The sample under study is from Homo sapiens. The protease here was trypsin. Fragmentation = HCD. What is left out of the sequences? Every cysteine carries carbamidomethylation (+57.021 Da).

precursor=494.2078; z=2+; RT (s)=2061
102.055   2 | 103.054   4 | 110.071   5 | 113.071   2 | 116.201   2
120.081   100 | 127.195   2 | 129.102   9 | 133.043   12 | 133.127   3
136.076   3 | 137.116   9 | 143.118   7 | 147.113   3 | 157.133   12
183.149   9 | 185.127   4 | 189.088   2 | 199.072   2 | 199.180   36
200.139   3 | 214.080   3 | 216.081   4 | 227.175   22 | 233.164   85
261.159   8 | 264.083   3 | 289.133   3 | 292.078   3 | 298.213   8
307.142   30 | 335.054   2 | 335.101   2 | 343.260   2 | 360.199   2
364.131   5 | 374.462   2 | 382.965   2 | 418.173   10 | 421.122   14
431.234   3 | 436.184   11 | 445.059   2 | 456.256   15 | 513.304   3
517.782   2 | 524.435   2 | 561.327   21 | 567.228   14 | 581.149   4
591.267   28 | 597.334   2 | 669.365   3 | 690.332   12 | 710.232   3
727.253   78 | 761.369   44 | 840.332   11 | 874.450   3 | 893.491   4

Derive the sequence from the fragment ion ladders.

Since the precursor at m/z 494.2078 has charge 2+, its neutral mass is 986.401 Da.

Take water plus a proton (19.018) as the start and read the y series from the C-terminus:
y1 147.113: +128.095 = K
y2 307.142: +160.029 = C(+57.02)
y3 436.184: +129.042 = E
y4 567.228: +131.044 = M
y5 727.253: +160.025 = C(+57.02)
y6 840.332: +113.079 = L/I
What is left from the last y ion to MH+: 147.08 = F

matched_peptide = FICMECK; calculated_mass = 986.402 Da. Caveat: nothing in these steps tells L from I.

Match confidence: 99%
Peak identities: 102.06 (imm E) | 120.08 (imm F) | 129.10 (y1-H2O+) | 133.04 (imm C(cam)) | 147.11 (y1+) | 233.16 (a2+) | 261.16 (b2+) | 264.08 (int CM-CO) | 289.13 (y2-H2O+) | 292.08 (int CM) | 307.14 (y2+) | 364.13 (y5++) | 418.17 (y3-H2O+) | 421.12 (int CME) | 436.18 (y3+) | 567.23 (y4+) | 581.15 (int CMEC) | 710.23 (y5-NH3+) | 727.25 (y5+) | 840.33 (y6+)